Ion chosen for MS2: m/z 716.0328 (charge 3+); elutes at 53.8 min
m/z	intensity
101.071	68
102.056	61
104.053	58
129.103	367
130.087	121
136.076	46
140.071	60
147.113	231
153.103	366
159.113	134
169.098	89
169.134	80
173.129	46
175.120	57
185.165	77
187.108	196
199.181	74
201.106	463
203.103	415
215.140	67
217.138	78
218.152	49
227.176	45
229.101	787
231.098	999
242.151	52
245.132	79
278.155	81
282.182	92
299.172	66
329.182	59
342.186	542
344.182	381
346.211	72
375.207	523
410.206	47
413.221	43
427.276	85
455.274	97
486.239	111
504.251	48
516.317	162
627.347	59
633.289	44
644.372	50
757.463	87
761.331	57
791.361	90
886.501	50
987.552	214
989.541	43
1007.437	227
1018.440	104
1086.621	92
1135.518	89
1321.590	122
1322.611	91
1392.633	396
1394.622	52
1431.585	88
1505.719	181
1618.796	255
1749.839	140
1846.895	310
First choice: VSIPMLIAGEKSESAEEPMK
Conf.: 99%
Mods: none
Monoisotopic mass: 2145.0697 Da
Error: +3.2 ppm
Matched intensity: 43%
Cleavages seen: 14 of 19
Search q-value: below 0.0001
Stretches of unproven order: V1-S2, G9-K11, S12-E13, S14-A15
Ions assigned:
m/z 102.056: imm(E)
m/z 104.053: imm(M)
m/z 129.103: y1-18
m/z 130.087: y1-17
m/z 147.113: y1
m/z 159.113: a2
m/z 169.098: b2-18
m/z 187.108: b2
m/z 242.151: int(IAG)
m/z 278.155: y2
m/z 282.182: b3-18
m/z 342.186: int(IPM)
m/z 375.207: y3
m/z 486.239: y4-18
m/z 504.251: y4
m/z 633.289: y5
m/z 791.361: y7
m/z 1007.437: y9
m/z 1321.590: y12
m/z 1392.633: y13
m/z 1505.719: y14
m/z 1618.796: y15
m/z 1749.839: y16
m/z 1846.895: y17
Likely co-fragmented peptide: TELVTELQGLQAK, 2+, precursor 715.40. Ions: y2 218.152, b2 231.098, b3 344.182, y3 346.211, y5 516.317, y6 644.372, y7 757.463, y8 886.501, y9 987.552, y10 1086.621

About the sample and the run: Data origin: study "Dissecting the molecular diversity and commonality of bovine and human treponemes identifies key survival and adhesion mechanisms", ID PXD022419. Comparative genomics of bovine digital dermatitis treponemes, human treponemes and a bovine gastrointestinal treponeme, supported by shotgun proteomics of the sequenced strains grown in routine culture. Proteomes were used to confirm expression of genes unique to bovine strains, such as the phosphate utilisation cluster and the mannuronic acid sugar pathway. Conditions of this sample: material: cell pellet. Proteins were subjected to digestion with trypsin. The spectra were recorded on Q Exactive.